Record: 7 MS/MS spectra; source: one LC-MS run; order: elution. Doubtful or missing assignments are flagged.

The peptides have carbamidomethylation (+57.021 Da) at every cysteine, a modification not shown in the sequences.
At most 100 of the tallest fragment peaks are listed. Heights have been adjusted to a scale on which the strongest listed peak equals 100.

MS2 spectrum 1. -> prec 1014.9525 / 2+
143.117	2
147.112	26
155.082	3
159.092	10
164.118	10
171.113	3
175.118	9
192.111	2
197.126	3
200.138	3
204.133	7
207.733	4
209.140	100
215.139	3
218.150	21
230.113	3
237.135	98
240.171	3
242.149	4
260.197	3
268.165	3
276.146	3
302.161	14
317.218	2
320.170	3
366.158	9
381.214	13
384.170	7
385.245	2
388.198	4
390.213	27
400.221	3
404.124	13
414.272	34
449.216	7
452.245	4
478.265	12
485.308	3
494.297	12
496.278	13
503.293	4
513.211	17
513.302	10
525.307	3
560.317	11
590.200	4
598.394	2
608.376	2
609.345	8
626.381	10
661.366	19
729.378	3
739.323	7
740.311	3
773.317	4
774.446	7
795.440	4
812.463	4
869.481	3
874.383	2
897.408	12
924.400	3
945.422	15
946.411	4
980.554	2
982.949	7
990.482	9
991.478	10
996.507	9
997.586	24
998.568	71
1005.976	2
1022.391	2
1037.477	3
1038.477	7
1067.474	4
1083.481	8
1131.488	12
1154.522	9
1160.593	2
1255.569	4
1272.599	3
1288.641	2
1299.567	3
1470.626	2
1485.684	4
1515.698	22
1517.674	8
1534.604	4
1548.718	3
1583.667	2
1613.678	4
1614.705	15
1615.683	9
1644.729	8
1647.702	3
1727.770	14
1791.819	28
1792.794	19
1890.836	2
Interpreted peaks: {"y1": 147.112, "y2": 218.150, "y3": 381.214, "y4": 494.297, "y7": 897.408, "y8": 1083.481, "y9": 1154.522, "y10": 1255.569, "y12": 1515.698, "y13": 1644.729, "y15": 1890.836, "b2": 237.135, "b3": 384.170, "b4": 513.211, "b6": 773.317, "b7": 874.383, "b8": 945.422, "b9": 1131.488, "b12": 1534.604, "b13": 1647.702, "y2-H2O": 200.138, "y14-CH4SO": 1727.770, "b3-CH4SO": 320.170, "b3-H2O": 366.158, "b4-CH4SO": 449.216, "a2": 209.140, "int(CQD)": 404.124, "int(WCQD)": 590.200, "W immonium": 159.092}
Top hit: HVM[Oxidation]EPYTAWCQDLYAK via the M+1 peak (confidence 0.99)
Explained intensity: 46%
Species: Taeniopygia guttata

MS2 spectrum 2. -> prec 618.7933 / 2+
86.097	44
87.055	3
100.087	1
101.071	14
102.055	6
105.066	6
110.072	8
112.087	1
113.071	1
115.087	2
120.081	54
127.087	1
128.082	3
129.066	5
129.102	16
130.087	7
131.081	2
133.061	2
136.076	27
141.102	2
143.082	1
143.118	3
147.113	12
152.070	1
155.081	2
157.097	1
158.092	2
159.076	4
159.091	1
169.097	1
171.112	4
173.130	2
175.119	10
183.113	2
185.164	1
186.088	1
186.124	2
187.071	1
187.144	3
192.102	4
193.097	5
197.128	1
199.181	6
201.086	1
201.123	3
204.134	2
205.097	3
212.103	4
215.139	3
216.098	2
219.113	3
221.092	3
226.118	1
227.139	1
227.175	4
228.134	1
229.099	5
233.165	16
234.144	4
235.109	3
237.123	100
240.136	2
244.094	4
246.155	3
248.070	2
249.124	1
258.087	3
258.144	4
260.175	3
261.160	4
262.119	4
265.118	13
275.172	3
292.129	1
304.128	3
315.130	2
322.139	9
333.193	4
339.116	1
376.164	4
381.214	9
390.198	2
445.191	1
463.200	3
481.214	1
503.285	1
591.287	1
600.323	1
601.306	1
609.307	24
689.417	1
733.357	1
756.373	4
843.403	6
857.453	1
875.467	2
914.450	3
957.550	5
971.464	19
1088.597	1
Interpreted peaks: {"y1": 147.113, "y2": 234.144, "y3": 381.214, "y5": 609.307, "y6": 756.373, "y7": 843.403, "y8": 914.450, "y9": 971.464, "b2": 265.118, "b3": 322.139, "y1-H2O": 129.102, "y1-NH3": 130.087, "b3-H2O": 304.128, "a2": 237.123, "int(GA-CO)": 101.071, "int(GA)": 129.066, "int(AS-CO)": 131.081, "int(AS)": 159.076, "int(YG-CO)": 193.097, "int(GAS)": 216.098, "int(YG)": 221.092, "int(PM)": 229.099, "int(SF)": 235.109, "int(YGA)": 292.129, "int(SFPM)": 463.200, "F immonium": 120.081, "Y immonium": 136.076}
Top hit: TYGASFPMFSK via the M+1 peak (confidence 0.99)
Explained intensity: 60%
Species: Taeniopygia guttata

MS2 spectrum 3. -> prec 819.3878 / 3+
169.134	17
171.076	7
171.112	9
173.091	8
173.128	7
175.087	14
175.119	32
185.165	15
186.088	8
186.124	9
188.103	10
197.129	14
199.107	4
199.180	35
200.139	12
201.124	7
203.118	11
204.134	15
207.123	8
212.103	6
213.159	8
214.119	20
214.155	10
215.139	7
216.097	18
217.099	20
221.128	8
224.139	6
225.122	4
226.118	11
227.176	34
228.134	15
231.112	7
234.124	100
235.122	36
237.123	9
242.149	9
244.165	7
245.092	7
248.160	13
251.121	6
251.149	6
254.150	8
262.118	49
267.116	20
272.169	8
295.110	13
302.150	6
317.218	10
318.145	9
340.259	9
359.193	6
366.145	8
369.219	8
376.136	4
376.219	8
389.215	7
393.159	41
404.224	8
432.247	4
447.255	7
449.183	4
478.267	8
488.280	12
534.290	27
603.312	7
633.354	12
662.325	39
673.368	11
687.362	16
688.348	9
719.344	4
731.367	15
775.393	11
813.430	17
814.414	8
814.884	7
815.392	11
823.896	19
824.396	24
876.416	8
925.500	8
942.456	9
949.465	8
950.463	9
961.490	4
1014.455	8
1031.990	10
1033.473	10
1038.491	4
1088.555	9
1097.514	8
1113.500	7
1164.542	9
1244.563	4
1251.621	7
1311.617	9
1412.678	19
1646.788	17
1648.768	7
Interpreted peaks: {"y2": 248.160, "y3": 376.219, "y4": 447.255, "y5": 534.290, "y6": 633.354, "y10": 1164.542, "y11": 1311.617, "y12": 1412.678, "y14": 1646.788, "y14²⁺": 823.896, "y17²⁺": 950.463, "y18²⁺": 1031.990, "y19²⁺": 1097.514, "b2": 262.118, "b3": 393.159, "y3-NH3": 359.193, "y14-H2O²⁺": 814.884, "b2-NH3": 245.092, "b3-NH3": 376.136, "a2": 234.124, "int(GPV)": 254.150, "int(YGP)": 318.145, "int(MYGP)": 449.183, "y14-H2O²⁺ 13C": 815.392, "y14²⁺ 13C": 824.396}
Top hit: NFMYGPVPHTFTDEWVSAQTK via the M+1 peak (confidence 0.99)
Explained intensity: 34%
Species: Taeniopygia guttata

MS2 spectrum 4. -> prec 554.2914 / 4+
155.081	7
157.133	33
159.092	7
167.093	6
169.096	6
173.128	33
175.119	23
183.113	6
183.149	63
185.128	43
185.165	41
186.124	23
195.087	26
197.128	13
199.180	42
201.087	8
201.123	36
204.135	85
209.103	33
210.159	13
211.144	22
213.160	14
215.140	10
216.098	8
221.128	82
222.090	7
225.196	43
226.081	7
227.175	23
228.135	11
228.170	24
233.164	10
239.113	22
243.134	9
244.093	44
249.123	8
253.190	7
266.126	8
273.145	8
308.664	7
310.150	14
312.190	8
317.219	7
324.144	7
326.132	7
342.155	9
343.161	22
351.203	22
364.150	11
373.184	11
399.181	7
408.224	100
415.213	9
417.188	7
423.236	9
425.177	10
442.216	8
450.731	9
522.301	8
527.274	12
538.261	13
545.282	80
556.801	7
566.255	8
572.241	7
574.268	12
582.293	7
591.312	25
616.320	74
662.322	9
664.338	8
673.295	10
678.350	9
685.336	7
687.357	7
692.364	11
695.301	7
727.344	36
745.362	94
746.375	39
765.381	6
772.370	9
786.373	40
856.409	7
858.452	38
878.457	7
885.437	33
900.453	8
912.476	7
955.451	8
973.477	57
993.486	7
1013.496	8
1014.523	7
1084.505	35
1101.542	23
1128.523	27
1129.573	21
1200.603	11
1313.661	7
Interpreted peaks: {"y2": 204.135, "y3": 351.203, "y4": 408.224, "y5": 545.282, "y5²⁺": 273.145, "y6": 616.320, "y6²⁺": 308.664, "y7": 745.362, "y7²⁺": 373.184, "y7³⁺": 249.123, "y8": 858.452, "y9": 973.477, "y10": 1101.542, "y11": 1200.603, "y18²⁺": 993.486, "b2": 228.170, "b5": 591.312, "b6": 692.364, "b7²⁺": 415.213, "b8": 900.453, "b8²⁺": 450.731, "b10²⁺": 556.801, "b12²⁺": 678.350, "y2-H2O": 186.124, "y7-H2O": 727.344, "y9-H2O": 955.451, "y10-NH3": 1084.505, "b2-H2O": 210.159, "b2-NH3": 211.144, "b3-NH3": 312.190, "b8-NH3²⁺": 442.216, "int(AL-CO)": 157.133, "int(HG-CO)": 167.093, "int(VT-CO)": 173.128, "int(VT-H2O)": 183.113, "int(AL)": 185.128, "int(LV-CO)": 185.165, "int(HG)": 195.087, "int(EA)": 201.087, "int(VT)": 201.123, "int(HA)": 209.103, "int(LV)": 213.160, "int(LE-CO)": 215.140, "int(QD-CO)": 216.098, "int(VQ)": 228.135, "int(TH)": 239.113, "int(LE)": 243.134, "int(QD)": 244.093, "int(AHG)": 266.126, "int(THA)": 310.150, "int(HGF)": 342.155, "int(VQD)": 343.161, "int(TFD)": 364.150, "int(THAL)": 423.236, "int(DTHA)": 425.177}
Top hit: KVTFDTHALVQDLEAHGFGK via the M+1 peak (confidence 0.99)
Explained intensity: 66%
Species: Taeniopygia guttata

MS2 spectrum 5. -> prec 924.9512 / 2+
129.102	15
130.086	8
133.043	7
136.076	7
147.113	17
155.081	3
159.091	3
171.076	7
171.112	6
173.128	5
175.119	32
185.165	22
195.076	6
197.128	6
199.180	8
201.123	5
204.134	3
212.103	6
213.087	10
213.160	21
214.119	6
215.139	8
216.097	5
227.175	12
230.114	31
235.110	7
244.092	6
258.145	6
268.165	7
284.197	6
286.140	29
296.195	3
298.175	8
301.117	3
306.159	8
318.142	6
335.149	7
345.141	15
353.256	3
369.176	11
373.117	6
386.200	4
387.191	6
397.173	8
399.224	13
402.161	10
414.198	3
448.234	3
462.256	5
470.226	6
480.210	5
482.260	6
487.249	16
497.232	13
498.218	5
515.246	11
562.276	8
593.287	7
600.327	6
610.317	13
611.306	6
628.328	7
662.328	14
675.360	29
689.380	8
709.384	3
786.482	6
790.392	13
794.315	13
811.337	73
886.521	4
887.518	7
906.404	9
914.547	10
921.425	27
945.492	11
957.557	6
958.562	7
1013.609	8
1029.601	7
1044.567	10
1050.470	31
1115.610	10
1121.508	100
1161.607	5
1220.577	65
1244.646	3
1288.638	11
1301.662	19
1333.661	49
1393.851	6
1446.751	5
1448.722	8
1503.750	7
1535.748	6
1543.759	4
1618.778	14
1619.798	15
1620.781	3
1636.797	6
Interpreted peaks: {"y1": 175.119, "y2": 335.149, "y3": 448.234, "y4": 562.276, "y5": 675.360, "y6": 790.392, "y7": 921.425, "y8": 1050.470, "y9": 1121.508, "y10": 1220.577, "y11": 1333.661, "y12": 1446.751, "y14": 1618.778, "b2": 230.114, "b3": 345.141, "b4": 402.161, "b5": 515.246, "b6": 628.328, "b2-H2O": 212.103, "b2-NH3": 213.087, "b5-H2O": 497.232, "b5-NH3": 498.218, "b6-H2O": 610.317, "b6-NH3": 611.306, "b7-H2O": 709.384, "a5": 487.249, "int(GL)": 171.112, "int(LV-CO)": 185.165, "int(LL-CO)": 199.180, "int(LV)": 213.160, "int(QD-CO)": 216.097, "int(LL)": 227.175, "int(QD)": 244.092, "int(GLL)": 284.197, "int(DGL)": 286.140, "int(QDG)": 301.117, "int(DGLL)": 399.224, "int(QDGL)": 414.198, "C(cam) immonium": 133.043}
Top hit: TQDGLLVAEMDLNLCR via the M+1 peak (confidence 0.99)
Explained intensity: 57%
Species: Taeniopygia guttata

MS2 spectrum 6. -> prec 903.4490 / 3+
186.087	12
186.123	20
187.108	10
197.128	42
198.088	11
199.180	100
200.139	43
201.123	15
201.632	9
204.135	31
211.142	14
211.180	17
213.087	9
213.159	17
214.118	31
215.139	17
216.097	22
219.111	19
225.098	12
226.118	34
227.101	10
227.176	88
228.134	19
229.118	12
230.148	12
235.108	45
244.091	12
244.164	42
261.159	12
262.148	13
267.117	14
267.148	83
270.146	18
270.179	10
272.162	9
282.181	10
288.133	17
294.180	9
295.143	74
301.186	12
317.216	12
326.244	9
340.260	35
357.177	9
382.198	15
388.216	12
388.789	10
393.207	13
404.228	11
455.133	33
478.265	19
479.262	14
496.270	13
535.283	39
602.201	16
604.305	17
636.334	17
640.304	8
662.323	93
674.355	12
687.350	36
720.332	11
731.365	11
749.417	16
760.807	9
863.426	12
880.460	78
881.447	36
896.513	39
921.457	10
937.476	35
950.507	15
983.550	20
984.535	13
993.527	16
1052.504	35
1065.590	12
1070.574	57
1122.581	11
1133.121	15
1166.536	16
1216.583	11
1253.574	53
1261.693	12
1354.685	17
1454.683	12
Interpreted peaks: {"y2": 244.164, "y3": 301.186, "y4": 388.216, "y5": 535.283, "y6": 636.334, "y7": 749.417, "y9": 937.476, "y10": 1052.504, "y11": 1166.536, "y12": 1253.574, "b2": 211.142, "b3": 282.181, "b9": 880.460, "b10": 993.527, "b5-NH3": 478.265, "b9-NH3": 863.426}
Top hit: LPANVDQAAITCSLSNDGMLTFSGPK via the M+1 peak (confidence 0.55) / LPAN[Deamidated]VDQAAITCSLSNDGMLTFSGPK (confidence 0.30)
The extra dalton could be deamidation or an isotope peak.
Species: Taeniopygia guttata

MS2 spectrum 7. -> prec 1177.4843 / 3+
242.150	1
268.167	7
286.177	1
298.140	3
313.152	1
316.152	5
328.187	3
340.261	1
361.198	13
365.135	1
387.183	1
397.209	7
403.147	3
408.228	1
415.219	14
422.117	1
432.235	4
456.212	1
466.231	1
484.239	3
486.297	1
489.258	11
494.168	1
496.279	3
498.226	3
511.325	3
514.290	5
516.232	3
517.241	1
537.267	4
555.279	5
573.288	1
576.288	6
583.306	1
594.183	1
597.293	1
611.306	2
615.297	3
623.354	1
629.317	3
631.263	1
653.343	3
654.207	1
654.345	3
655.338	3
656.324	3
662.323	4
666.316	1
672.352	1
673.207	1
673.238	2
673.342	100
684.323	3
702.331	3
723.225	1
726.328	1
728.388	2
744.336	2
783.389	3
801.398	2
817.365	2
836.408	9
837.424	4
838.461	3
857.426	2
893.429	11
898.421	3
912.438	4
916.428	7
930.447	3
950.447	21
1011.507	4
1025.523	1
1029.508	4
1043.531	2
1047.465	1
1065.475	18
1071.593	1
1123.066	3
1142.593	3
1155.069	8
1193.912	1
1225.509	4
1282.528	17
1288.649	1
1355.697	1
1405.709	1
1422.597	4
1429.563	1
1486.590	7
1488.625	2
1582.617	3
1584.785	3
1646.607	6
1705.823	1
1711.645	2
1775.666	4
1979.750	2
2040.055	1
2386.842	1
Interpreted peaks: {"y2": 361.198, "y3": 432.235, "y4": 489.258, "y5": 576.288, "y6": 673.342, "y7": 836.408, "y8": 893.429, "y9": 950.447, "y10": 1065.475, "y11": 1225.509, "y12": 1282.528, "y13": 1429.563, "y14": 1486.590, "y15": 1646.607, "y16": 1775.666, "y18": 1979.750, "y21": 2386.842, "y21²⁺": 1193.912, "b3": 286.177, "b4": 415.219, "b5": 514.290, "b7": 672.352, "b8": 801.398, "b9": 916.428, "b10": 1029.508, "b11": 1142.593, "y6-H2O": 655.338, "y6-NH3": 656.324, "y10-H2O": 1047.465, "y15-CH4SO": 1582.617, "b3-H2O": 268.167, "b4-H2O": 397.209, "b5-H2O": 496.279, "b6-H2O": 583.306, "b7-H2O": 654.345, "b8-H2O": 783.389, "b9-H2O": 898.421, "b10-H2O": 1011.507, "int(SVE-H2O)": 298.140, "int(PSGA)": 313.152, "int(SVE)": 316.152, "int(VEV)": 328.187, "int(SAED)": 403.147, "int(CGM[Oxidation]G)": 422.117, "int(CGFE)": 494.168}
Top hit: VSVEVSAEDLLSCCGFECGM[Oxidation]GCN[Deamidated]GGYPSGAWR via the M+2 peak (confidence 0.90)
Explained intensity: 74%

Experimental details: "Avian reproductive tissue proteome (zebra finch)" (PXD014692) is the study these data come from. Species of origin: Taeniopygia guttata. The study characterises the germline-restricted chromosome (GRC) of the zebra finch and tests whether GRC-linked gene paralogs are translated. Testes from seven males and ovaries from two females were analysed by gel-fractionated shotgun proteomics, searching for peptides specific to GRC-linked versus autosomal paralogs. The sample: run type: fraction series; extract: RIPA buffer protein extract, SDS-PAGE in-gel tryptic digest. Proteins were cut into peptides with trypsin. Spectra were acquired by HCD fragmentation; the instrument was Q Exactive.